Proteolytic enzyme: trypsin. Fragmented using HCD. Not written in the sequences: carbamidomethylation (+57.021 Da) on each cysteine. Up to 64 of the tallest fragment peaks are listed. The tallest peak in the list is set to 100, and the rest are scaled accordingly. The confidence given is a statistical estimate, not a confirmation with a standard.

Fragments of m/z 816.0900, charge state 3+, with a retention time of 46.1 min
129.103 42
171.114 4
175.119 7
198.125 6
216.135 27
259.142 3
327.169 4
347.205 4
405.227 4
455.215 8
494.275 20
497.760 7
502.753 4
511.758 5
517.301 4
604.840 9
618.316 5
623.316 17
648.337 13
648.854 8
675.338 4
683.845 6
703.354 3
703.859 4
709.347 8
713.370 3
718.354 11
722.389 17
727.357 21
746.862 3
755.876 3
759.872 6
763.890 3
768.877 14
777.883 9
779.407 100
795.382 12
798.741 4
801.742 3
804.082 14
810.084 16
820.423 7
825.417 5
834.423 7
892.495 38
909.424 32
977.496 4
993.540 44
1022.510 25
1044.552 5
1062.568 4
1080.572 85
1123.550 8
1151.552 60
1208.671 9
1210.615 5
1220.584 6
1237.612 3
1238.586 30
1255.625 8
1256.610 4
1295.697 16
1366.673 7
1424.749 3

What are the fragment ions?
175.119: y(1) +R, 347.205: y(3) +AT, 494.275: y(4) +F, 623.316: y(5) +E, 722.389: y(6) +V, 779.407: y(7) +G, 892.495: y(8) +I, 993.540: y(9) +T, 1080.572: y(10) +S, 1208.671: y(11) +K, 604.840: y(11)++, 1295.697: y(12) +S, 1424.749: y(13) +E, 405.227: b(3) +FTR, 795.382: b(6) +NEF, 909.424: b(7) +N, 455.215: b(7)++, 1022.510: b(8) +L, 511.758: b(8)++, 1151.552: b(9) +E, 1238.586: b(10) +S, 1366.673: b(11) +K, 683.845: b(11)++, 727.357: b(12)++ +S, 777.883: b(13)++ +T, 834.423: b(14)++ +I, 259.142: y(2)-NH3, 1062.568: y(10)-H2O, 502.753: b(8)-H2O++, 1220.584: b(10)-H2O, 675.338: b(11)-NH3++, 718.354: b(12)-H2O++, 768.877: b(13)-H2O++, 825.417: b(14)-H2O++, 1123.550: a(9), 810.084: precursor-H2O+++, 171.114: internal IG, 198.125: internal SK-H2O, 216.135: internal SK

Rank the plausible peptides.
FTRNEFNLESKSTIGVEFATR (very strong, 99%)

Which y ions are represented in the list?
y1, y3, y4, y5, y6, y7, y8, y9, y10, y11, y12 and y13.

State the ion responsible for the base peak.
m/z 779.407 is due to y(7), that is, the last 7 residues (GVEFATR), charge 1+.